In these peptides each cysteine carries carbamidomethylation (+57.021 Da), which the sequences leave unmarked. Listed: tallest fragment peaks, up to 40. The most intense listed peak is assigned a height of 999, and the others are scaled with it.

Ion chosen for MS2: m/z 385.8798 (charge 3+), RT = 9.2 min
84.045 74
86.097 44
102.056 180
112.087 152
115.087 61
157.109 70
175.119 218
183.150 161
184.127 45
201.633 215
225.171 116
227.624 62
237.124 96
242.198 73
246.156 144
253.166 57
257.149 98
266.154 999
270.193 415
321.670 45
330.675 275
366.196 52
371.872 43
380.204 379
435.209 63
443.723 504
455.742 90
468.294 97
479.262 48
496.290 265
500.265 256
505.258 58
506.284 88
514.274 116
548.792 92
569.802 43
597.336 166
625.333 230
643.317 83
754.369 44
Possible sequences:
  RLPEEERAR (near certain, 99%)
Formula: C47H82N18O16
Calculated mass: 1154.6156 Da
Share of listed intensity explained: 86%
Source protein: Chlorite dismutase (cld, A0A0S4KKY5)
Residues: 31-39
Taxon: Candidatus Nitrospira
Residues whose order the peaks leave open: none
What each peak is:
- 84.045: E-H2O immonium
- 86.097: L/I immonium
- 102.056: E immonium
- 112.087: R-NH3 immonium
- 157.109: y1-H2O
- 175.119: y1
- 184.127: b3++
- 201.633: y3++
- 242.198: a2
- 246.156: y2
- 253.166: b2-NH3
- 257.149: y4-H2O++
- 266.154: y4++
- 270.193: b2
- 321.670: y5-H2O++
- 330.675: y5++
- 380.204: prec-NH3+++
- 435.209: y7-NH3++
- 443.723: y7++
- 455.742: b7++
- 468.294: a4
- 479.262: b4-NH3
- 496.290: b4
- 500.265: y8++
- 514.274: y4-NH3
- 597.336: a5
- 625.333: b5
- 643.317: y5-NH3
- 754.369: b6

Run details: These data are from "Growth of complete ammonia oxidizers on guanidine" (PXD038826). The sample derives from Candidatus Nitrospira inopinata. Proteins were digested with trypsin. Fragmentation was carried out by HCD, with Q Exactive HF as the instrument.